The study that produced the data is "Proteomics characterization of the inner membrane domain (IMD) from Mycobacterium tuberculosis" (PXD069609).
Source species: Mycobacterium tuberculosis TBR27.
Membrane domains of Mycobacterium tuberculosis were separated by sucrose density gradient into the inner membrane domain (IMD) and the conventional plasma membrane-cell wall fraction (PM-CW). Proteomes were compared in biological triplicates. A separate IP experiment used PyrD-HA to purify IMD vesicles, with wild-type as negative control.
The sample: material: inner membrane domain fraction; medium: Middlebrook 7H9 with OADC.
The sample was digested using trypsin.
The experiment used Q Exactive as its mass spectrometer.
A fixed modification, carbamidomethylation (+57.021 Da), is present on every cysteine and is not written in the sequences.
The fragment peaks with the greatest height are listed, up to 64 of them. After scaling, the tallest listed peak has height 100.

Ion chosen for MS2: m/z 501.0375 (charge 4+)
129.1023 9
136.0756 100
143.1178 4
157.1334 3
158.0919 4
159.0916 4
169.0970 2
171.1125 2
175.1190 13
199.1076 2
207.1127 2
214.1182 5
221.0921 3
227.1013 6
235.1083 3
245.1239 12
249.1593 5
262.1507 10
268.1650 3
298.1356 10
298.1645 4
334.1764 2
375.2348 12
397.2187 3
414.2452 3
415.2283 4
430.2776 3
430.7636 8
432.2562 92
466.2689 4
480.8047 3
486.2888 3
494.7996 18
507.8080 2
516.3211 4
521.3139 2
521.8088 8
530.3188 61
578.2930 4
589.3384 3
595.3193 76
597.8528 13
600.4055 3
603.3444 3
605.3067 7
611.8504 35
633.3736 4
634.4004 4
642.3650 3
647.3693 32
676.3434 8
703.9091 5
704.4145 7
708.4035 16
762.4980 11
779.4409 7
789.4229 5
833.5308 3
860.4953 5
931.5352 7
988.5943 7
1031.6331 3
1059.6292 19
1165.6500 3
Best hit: KPIRPVAPEAYALYGISR
Est. probability: 99%
Modified residues: none
Chemical formula: C93H149N25O24
Monoisotopic mass: 2000.1207 Da
Error: +0.1 ppm
Bond coverage: 11 of 17
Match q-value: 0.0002
Protein match: Probable oxidoreductase EphD (ephD, P9WGS3)
Residues: 560-577
Residues whose order the peaks leave open: K1-A7
Peak labels: y1 (175.1190) | y2 (262.1507) | y3 (375.2348) | y4 (432.2562) | y5 (595.3193) | y5²⁺ (298.1645) | y6 (708.4035) | y7 (779.4409) | b7 (762.4980) | b8²⁺ (430.2776) | b9 (988.5943) | b9²⁺ (494.7996) | b10 (1059.6292) | b10²⁺ (530.3188) | b11²⁺ (611.8504) | b12²⁺ (647.3693) | b13²⁺ (703.9091) | y1-NH3 (158.0919) | y2-NH3 (245.1239) | y4-H2O (414.2452) | y4-NH3 (415.2283) | y5-NH3 (578.2930) | b9-NH3²⁺ (486.2888) | b10-H2O²⁺ (521.3139) | b10-NH3²⁺ (521.8088) | a10 (1031.6331) | int. VA-CO (143.1178) | int. AP (169.0970) | int. VA (171.1125) | int. PE-CO (199.1076) | int. AY-CO (207.1127) | int. YG (221.0921) | int. PE (227.1013) | int. AY (235.1083) | int. PVA (268.1650) | int. APE (298.1356) | int. LYG (334.1764) | int. PIRPVA (634.4004) | immonium Y (136.0756) | b13²⁺+i (704.4145)